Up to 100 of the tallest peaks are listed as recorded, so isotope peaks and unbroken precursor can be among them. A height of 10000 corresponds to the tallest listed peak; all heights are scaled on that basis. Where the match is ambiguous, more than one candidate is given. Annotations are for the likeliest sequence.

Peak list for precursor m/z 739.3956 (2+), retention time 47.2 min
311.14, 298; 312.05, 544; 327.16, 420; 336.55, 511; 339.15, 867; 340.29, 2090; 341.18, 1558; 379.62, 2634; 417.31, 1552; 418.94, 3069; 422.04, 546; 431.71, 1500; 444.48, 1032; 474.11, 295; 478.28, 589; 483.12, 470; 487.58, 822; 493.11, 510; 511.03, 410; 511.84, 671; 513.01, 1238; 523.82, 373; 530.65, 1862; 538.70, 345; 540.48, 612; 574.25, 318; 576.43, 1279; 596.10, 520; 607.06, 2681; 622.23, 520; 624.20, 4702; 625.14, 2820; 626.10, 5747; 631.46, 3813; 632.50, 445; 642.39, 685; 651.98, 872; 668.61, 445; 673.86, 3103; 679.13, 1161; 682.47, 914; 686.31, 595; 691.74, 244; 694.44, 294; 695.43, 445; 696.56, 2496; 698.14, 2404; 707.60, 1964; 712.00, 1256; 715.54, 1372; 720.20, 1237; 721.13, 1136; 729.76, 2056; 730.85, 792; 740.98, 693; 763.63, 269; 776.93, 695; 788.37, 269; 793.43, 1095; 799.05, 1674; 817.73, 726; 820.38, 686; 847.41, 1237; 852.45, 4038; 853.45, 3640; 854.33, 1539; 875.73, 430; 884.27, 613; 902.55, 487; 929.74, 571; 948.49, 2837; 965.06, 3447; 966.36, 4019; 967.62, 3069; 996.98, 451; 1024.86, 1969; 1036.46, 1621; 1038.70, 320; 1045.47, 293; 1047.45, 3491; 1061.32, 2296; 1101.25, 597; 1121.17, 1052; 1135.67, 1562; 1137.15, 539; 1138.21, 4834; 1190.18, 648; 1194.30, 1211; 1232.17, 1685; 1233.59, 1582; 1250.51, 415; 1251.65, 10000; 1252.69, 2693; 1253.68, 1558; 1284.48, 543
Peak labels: 417.31 y3, 631.46 y5, 1047.45 y9, 1251.65 y11, 847.41 b8, 948.49 b9, 1233.59 y11-18, 632.50 y5 M+1, 1252.69 y11 M+1
Interpretation: ILGM(+15.99)GDLMTLIER, probability 0.95
Modifications: oxidation on M4; Elemental formula: C63H112N16O20S2; Calculated mass: 1476.7680 Da; Explained intensity: 19%; Bond coverage: 5 of 12; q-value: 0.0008; Taxon: Trichococcus patagoniensis; Order not fixed by the main ion series: G3-M4, G5-M8, I11-R13

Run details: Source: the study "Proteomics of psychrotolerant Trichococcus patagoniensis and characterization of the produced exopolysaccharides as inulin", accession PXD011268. Source species: Trichococcus patagoniensis. The proteins underwent trypsin digestion. Instrument: LTQ Orbitrap, CID. Fragment tolerance: 0.5 m/z.